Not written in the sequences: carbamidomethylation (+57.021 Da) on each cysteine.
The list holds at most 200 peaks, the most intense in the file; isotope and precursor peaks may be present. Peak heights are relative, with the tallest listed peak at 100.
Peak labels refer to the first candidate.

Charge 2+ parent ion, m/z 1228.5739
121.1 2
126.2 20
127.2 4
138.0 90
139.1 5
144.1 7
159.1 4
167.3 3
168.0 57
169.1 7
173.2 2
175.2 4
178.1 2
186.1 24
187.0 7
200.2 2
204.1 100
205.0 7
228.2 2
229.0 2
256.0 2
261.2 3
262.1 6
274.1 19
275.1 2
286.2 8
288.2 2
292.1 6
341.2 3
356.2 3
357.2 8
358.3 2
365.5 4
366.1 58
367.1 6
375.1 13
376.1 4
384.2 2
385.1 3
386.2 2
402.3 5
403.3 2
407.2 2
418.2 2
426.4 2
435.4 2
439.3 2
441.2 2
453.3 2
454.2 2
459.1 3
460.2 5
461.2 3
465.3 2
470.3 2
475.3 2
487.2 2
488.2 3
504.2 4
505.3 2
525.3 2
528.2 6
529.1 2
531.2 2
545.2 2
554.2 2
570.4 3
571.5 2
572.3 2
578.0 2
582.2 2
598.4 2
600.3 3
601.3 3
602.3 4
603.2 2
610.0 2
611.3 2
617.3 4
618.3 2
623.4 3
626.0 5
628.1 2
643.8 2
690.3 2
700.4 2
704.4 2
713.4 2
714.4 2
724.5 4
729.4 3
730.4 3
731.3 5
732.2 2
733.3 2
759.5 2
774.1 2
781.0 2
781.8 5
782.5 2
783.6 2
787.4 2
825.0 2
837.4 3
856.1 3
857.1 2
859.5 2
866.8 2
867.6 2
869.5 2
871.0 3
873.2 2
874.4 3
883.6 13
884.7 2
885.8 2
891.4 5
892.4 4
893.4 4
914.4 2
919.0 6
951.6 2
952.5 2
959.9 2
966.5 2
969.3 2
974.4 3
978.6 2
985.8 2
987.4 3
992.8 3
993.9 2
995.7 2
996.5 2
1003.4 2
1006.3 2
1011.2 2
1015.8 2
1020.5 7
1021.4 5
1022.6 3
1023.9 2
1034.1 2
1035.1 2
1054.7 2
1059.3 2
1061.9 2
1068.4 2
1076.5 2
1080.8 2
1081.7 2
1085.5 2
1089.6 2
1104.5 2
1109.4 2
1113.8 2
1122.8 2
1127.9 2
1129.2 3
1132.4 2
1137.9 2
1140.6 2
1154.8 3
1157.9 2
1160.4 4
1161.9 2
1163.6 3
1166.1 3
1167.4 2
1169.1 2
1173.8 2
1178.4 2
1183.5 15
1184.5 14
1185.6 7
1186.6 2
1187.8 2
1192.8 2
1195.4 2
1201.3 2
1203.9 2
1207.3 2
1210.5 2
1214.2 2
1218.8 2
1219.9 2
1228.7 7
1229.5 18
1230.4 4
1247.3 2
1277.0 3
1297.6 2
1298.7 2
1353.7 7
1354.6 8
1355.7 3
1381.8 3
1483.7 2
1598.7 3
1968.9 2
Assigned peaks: y1 +R (175.2), y2 +I (288.2), y3 +N (402.3), y5 +AE (602.3), y6 +E (731.3), y7 +C (891.4), y8 +E (1020.5), y9 +Y (1183.5), y11 +GI (1353.7), b2 +IF (261.2), b3 +N (375.1), b4 +I (488.2), b5 +Q(deam) (617.3), b8 +LED (974.4), y6-NH3 (714.4), y7-NH3 (874.4), b3-H2O (357.2), b5-NH3 (600.3), b9-H2O (1085.5), b3 M+1 (376.1), y5 M+1 (603.2), y6 M+1 (732.2), y8 M+1 (1021.4), y9 M+1 (1184.5)
Match: IFNIQ(deam)LEDEGIYECEAENIR
Estimated confidence: 0.80
Measured neutral mass: 2455.133 Da

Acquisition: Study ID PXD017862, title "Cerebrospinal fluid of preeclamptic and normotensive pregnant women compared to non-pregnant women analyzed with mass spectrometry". Species sampled: Homo sapiens. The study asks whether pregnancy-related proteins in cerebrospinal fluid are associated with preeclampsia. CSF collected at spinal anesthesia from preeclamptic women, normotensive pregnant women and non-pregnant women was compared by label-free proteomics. The sample: material: cerebrospinal fluid. Enzymatic digestion was performed using trypsin. Peptides were fragmented with HCD and the spectra were recorded on Orbitrap Fusion Lumos. Fragment m/z values are accurate only to about 0.5.